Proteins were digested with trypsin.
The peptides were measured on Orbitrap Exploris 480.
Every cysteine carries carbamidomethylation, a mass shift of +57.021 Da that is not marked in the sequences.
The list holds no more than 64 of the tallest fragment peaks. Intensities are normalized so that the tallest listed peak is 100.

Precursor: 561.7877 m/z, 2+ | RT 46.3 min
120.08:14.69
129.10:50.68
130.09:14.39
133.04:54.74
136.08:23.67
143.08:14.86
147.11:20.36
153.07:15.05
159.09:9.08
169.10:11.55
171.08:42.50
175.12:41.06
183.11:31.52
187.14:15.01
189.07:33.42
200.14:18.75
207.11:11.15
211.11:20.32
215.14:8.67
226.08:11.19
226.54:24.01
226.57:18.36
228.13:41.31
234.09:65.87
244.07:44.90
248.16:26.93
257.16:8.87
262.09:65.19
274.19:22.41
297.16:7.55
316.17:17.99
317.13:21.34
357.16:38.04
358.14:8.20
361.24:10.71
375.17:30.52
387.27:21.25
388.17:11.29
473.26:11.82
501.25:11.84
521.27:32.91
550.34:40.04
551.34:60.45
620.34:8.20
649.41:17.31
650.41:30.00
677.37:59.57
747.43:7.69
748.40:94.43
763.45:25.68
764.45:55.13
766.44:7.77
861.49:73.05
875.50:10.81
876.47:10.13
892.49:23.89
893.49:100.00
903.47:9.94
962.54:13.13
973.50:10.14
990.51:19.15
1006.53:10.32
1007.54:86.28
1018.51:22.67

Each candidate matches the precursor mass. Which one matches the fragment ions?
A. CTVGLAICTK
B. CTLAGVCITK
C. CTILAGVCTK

It is B, CTLAGVCITK. Looking at matched b and y ions, we get 6 for A, 11 for B and 7 for C.

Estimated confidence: 99%
Assignments:
748.40: y7
861.49: y8
234.09: a2
262.09: b2
677.37: y6
133.04: a1
129.10: y1-H2O
357.16: b3-H2O
521.27: y4
375.17: b3
248.16: y2
317.13: int GVC
147.11: y1
130.09: y1-NH3
962.54: y9
473.26: y9-NH3 2+
388.17: int AGVC
361.24: y3
620.34: y5
Another precursor seems to contribute: INENVYIVR/2 at m/z 560.31, with y1 175.12, b2 228.13, y2 274.19, y3 387.27, y4 550.34, y6 763.45, y7 892.49, y8 1006.53